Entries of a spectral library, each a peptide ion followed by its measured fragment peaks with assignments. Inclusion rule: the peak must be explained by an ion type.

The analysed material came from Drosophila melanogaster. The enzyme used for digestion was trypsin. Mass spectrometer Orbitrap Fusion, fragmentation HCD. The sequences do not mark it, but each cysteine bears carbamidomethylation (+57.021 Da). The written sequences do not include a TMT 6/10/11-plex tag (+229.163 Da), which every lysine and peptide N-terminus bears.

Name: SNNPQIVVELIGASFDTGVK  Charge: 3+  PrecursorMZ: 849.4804
120.081 | 26 Imm-F
171.149 | 10 int VV-CO
199.144 | 8 int VV
201.122 | 7 int VE-CO
226.118 | 31 int PQ
229.118 | 20 int VE
230.169 | 52 tag ion
328.186 | 13 int VVE
376.275 | 83 y1
475.342 | 15 y2
532.365 | 41 y3
545.287 | 58 b3
633.413 | 51 y4
742.404 | 9 a5
748.441 | 31 y5
770.399 | 100 b5
883.482 | 84 b6
895.510 | 29 y6
982.546 | 85 b7
1053.573 | 10 y8
1081.620 | 17 b8
1092.587 | 11 y9-H2O
1110.599 | 39 y9
1210.664 | 31 b9
1223.682 | 12 y10
Conf.: 0.90
Lower-ranked matches: SNNPQIVVELIGSAFDTGVK [0.10]